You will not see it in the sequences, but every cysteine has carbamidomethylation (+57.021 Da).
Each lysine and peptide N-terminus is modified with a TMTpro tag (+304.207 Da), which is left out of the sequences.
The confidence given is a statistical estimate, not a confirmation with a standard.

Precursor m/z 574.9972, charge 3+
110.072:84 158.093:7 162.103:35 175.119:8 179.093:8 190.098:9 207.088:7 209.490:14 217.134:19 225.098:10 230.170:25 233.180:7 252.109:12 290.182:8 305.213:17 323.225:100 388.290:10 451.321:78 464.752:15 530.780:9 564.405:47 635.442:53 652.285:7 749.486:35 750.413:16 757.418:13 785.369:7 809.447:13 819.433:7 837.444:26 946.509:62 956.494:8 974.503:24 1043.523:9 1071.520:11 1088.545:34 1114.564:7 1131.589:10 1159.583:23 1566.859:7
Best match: PFSNSHNALK (prob. 0.99)
Molecular formula: C65[13C]14H125N17[15N]4O21 | Mass error: -0.7 ppm | Share of listed intensity explained: 64% | Backbone bonds with an ion: 6 of 9 | From protein: Creatine kinase B-type (CKB, P12277) | Position in protein: 2-11 | Species: Homo sapiens | Stretches of unproven order: P1-N4
Peak assignments:
451.32,y1+ +K
564.41,y2+ +L
635.44,y3+ +A
749.49,y4+ +N
750.41,b4+
837.44,b5+ +S
974.50,b6+ +H
1088.55,b7+ +N
1159.58,b8+ +A
819.43,b5-H2O+
956.49,b6-H2O+
1071.52,b7-NH3+
809.45,a5+
946.51,a6+
1131.59,a8+
207.09,int SH-H2O
225.10,int SH
252.11,int HN
110.07,H immonium
305.21,tag ion

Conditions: Source species: Homo sapiens. The proteins had been digested by trypsin. Which instrument? Q Exactive HF-X. The peak lists were processed by MaxQuant, which moves fragments of known charge to their 1+ m/z.